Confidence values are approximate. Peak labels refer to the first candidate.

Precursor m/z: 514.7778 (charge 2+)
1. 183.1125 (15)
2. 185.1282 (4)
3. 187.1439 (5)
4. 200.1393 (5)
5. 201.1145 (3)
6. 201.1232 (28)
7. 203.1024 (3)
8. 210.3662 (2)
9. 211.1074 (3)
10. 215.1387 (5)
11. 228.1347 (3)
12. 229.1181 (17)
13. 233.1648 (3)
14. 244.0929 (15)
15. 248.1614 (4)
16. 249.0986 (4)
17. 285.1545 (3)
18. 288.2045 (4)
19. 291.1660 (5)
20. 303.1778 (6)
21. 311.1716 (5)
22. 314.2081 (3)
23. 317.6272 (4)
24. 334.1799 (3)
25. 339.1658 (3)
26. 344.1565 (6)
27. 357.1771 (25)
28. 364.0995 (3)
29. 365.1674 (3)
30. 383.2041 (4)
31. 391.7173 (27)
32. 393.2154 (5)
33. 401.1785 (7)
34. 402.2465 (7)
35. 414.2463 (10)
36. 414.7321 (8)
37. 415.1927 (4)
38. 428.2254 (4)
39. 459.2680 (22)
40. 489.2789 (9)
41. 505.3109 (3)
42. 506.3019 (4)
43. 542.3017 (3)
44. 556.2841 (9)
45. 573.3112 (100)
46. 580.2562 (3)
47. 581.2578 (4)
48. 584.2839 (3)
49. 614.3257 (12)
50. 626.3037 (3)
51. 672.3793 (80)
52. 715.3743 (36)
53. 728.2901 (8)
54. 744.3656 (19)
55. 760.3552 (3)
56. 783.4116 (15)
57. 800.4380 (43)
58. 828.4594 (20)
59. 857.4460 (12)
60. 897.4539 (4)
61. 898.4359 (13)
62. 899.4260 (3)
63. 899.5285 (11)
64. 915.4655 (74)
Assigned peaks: 200.1393 (QV-CO internal); 201.1232 (a2); 211.1074 (b2-H2O); 228.1347 (QV internal); 229.1181 (b2); 244.0929 (DQ internal); 285.1545 (GNI internal); 288.2045 (y2); 339.1658 (b3-H2O); 357.1771 (b3); 402.2465 (y3); 459.2680 (y4); 556.2841 (y5-NH3); 573.3112 (y5); 672.3793 (y6); 783.4116 (y7-NH3); 800.4380 (y7); 897.4539 (y8-H2O); 898.4359 (y8-NH3); 899.4260 (y8-NH3 M+1); 915.4655 (y8)
Peptide: IDQVNGNIR
Certainty: 99%
Molecular formula: C42H73N15O15
Calculated monoisotopic mass: 1027.5411 Da
Explained intensity: 61%
Backbone bonds with an ion: 7 of 8
Source protein: Structural maintenance of chromosomes protein 3 (SMC3, P47037)
Protein's organism: Saccharomyces cerevisiae
Stretches of unproven order: I8-R9

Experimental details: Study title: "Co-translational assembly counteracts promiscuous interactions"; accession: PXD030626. Sample origin: Saccharomyces cerevisiae. Digestion of the proteins employed trypsin. Spectra were acquired on Orbitrap Fusion Lumos. Fragment peaks have been charge-reduced to 1+ wherever their charge could be determined.